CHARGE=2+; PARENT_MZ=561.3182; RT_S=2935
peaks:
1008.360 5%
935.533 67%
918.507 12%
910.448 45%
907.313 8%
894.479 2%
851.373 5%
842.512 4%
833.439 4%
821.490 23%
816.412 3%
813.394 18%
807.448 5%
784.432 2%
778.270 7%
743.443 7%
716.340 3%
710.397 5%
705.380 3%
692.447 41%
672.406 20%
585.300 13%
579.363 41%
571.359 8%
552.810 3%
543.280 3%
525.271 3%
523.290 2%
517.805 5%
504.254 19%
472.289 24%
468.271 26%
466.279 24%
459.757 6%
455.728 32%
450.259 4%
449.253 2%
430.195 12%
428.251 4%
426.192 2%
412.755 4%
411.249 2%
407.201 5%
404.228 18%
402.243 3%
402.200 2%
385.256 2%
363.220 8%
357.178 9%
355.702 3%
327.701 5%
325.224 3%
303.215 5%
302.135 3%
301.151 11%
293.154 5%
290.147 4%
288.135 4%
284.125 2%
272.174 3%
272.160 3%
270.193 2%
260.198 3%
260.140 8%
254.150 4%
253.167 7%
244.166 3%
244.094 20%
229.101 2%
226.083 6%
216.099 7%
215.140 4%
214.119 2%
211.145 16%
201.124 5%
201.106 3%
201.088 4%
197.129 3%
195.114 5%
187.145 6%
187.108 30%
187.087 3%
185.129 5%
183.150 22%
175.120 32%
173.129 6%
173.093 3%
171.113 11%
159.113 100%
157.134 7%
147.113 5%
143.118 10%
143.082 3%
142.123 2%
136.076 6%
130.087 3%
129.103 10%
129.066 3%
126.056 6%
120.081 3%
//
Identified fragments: y1 175.120; y2 303.215; y3 466.279; y4 579.363; y5 692.447; y6 821.490; y6++ 411.249; y7 935.533; y7++ 468.271; y8++ 517.805; b2 187.108; b3 301.151; b4 430.195; b5 543.280; y3-NH3 449.253; y6-H2O++ 402.243; y7-NH3 918.507; y7-NH3++ 459.757; b3-NH3 284.125; b5-H2O 525.271; a2 159.113; a4 402.200; p-NH3++ 552.810; int VN 214.119; int NE-CO 216.099; int NE-H2O 226.083; int NE 244.094; int NEL 357.178; imm Y 136.076
Possible peptides:
1. SVNELIYKR, probability 90%
Precursor mass error: -2.0 ppm | Intensity explained: 50% | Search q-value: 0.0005 | From protein: Large ribosomal subunit protein uL30 (RPL7, P18124) | Neutral mass: 1120.622 Da | Order not shown by the fragments: none

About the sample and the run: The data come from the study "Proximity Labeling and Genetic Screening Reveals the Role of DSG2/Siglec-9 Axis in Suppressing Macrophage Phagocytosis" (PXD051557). Sampled organism(s): Homo sapiens. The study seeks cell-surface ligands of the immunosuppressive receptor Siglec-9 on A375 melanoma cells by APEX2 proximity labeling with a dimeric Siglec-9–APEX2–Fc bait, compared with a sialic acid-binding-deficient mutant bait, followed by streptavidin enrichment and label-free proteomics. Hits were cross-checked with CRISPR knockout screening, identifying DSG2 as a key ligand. Sample conditions: strain: A375 melanoma cell line; material: cells; extract: streptavidin enrichment of biotinylated proteins. Digestion of the proteins employed trypsin. For these measurements the instrument was Q Exactive and fragmentation was done by HCD.